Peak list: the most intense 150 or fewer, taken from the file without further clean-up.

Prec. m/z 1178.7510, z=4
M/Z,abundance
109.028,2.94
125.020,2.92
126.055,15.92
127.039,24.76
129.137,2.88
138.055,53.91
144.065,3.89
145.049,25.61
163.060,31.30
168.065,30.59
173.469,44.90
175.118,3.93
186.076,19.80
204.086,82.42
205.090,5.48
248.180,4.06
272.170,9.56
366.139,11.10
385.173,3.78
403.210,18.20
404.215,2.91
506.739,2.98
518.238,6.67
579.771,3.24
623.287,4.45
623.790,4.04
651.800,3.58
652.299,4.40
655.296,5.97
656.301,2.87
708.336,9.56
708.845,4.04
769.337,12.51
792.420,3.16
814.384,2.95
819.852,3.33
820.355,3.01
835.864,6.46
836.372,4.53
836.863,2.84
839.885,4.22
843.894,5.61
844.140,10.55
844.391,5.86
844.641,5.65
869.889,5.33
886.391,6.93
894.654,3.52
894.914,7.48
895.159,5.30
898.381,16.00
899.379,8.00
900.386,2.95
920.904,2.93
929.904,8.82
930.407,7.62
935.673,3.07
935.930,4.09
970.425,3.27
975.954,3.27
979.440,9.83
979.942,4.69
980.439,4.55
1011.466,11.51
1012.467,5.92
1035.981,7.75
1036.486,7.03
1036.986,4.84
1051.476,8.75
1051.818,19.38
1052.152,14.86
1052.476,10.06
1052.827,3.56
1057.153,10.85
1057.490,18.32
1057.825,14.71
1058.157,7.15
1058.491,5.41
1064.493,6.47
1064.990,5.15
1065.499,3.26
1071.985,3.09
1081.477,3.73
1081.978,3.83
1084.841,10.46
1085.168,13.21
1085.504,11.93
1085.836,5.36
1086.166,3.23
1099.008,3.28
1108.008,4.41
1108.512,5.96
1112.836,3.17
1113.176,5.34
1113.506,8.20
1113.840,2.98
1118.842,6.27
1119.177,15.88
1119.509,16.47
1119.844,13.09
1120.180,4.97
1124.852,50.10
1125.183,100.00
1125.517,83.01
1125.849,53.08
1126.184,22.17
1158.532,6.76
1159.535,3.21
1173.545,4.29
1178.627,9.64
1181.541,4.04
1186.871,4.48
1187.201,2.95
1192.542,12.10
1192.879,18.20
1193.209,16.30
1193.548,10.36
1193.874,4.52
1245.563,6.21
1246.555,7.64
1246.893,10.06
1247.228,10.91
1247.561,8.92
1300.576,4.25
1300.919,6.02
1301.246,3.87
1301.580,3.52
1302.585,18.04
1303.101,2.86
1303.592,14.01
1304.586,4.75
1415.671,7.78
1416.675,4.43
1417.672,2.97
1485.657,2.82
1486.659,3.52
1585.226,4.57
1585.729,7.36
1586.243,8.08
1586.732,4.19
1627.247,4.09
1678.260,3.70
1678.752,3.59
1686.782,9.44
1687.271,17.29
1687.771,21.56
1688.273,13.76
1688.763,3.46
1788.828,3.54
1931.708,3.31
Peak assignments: 129.14 is reporter ion, 138.06 is HexNAc fragment, 144.07 is HexNAc fragment, 168.07 is HexNAc-2H2O, 175.12 is y1, 186.08 is HexNAc-H2O, 204.09 is HexNAc, 205.09 is HexNAc M+1, 272.17 is y2, 366.14 is HexHexNAc, 385.17 is y6++, 403.21 is y3, 404.22 is y3 M+1, 518.24 is y4, 579.77 is y9++, 623.29 is y10++, 623.79 is y10++ M+1, 651.80 is y11++, 652.30 is y11++ M+1, 655.30 is y5, 656.30 is y5 M+1, 708.34 is y12++, 769.34 is y6, 792.42 is b4, 819.85 is b13-NH3++, 820.36 is b13-NH3++ M+1, 843.89 is Y1++++, 844.14 is Y1++++ M+1, 844.39 is Y1++++ M+2, 844.64 is Y1++++ M+3, 894.65 is Y2++++, 898.38 is y7, 899.38 is y7 M+1, 900.39 is y7 M+2, 1011.47 is y8, 1012.47 is y8 M+1, 1057.15 is Y0+++, 1057.49 is Y0+++ M+1, 1057.83 is Y0+++ M+2, 1058.16 is Y0+++ M+3, 1124.85 is Y1+++, 1125.18 is Y1+++ M+1, 1125.52 is Y1+++ M+2, 1125.85 is Y1+++ M+3, 1158.53 is y9, 1159.54 is y9 M+1, 1192.54 is b20-NH3++, 1245.56 is y10, 1246.56 is Y3+++, 1246.89 is Y3+++ M+1, 1247.23 is Y3+++ M+2, 1247.56 is Y3+++ M+3, 1300.58 is Y4+++, 1300.92 is Y4+++ M+1, 1301.25 is Y4+++ M+2, 1301.58 is Y4+++ M+3, 1302.59 is y11, 1303.59 is y11 M+1, 1304.59 is y11 M+2, 1415.67 is y12, 1416.68 is y12 M+1, 1417.67 is y12 M+2, 1585.23 is Y0++, 1585.73 is Y0++ M+1, 1586.24 is Y0++ M+2, 1586.73 is Y0++ M+3, 1686.78 is Y1++, 1687.27 is Y1++ M+1, 1687.77 is Y1++ M+2, 1688.27 is Y1++ M+3
Shortlist:
1. (tmt)-YRNEAASGC(cam)NDTSVLGSFIENHDMPR carrying about 1541 Da of N-glycan of unsettled composition, taking the precursor as the M+2 isotope peak | highly likely, 90%

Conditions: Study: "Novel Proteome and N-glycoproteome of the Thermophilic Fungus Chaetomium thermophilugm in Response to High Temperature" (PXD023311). Sample organism: Thermochaetoides thermophila. The peptides result from digestion with trypsin. Mass spectrometer: Q Exactive Plus. Fragmentation method: HCD.